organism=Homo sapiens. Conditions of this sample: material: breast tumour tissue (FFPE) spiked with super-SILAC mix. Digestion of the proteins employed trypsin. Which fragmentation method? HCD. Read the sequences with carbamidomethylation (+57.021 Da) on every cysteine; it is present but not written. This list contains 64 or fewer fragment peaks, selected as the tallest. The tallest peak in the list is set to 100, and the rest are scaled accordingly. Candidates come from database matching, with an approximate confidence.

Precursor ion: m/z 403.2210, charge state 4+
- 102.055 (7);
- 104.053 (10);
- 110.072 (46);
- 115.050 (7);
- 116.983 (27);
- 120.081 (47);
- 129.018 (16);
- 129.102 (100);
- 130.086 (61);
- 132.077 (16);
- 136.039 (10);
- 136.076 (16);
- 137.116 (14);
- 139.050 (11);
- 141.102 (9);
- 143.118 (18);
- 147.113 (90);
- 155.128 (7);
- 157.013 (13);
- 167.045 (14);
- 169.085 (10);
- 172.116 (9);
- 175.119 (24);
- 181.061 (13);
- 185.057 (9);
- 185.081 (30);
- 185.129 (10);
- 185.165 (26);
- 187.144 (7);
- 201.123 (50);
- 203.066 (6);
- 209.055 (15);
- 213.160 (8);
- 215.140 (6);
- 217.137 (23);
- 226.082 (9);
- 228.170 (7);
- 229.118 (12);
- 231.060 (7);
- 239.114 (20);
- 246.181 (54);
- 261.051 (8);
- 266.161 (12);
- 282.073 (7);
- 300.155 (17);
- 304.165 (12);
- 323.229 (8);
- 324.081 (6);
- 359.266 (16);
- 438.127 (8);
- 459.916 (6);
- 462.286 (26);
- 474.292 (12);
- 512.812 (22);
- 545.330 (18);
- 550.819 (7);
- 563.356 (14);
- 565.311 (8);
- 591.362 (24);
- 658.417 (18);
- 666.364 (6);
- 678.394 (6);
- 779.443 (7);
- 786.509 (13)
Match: NQDDLTHKLADIVK, 99%
Mods: none
Molecular formula: C69H116N20O24
Precursor mass error: +4.8 ppm
Cleavages seen: 9 of 13
Protein match: DNA-directed RNA polymerase II subunit RPB1 (POLR2A, P24928)
Species: Homo sapiens
Explained peaks:
110.072 imm H
129.102 y1-H2O
130.086 y1-NH3
147.113 y1
226.082 b2-NH3
228.170 y2-H2O
246.181 y2
300.155 internal LAD
359.266 y3
462.286 y8 2+
474.292 y4
512.812 y9 2+
545.330 y5
658.417 y6
786.509 y7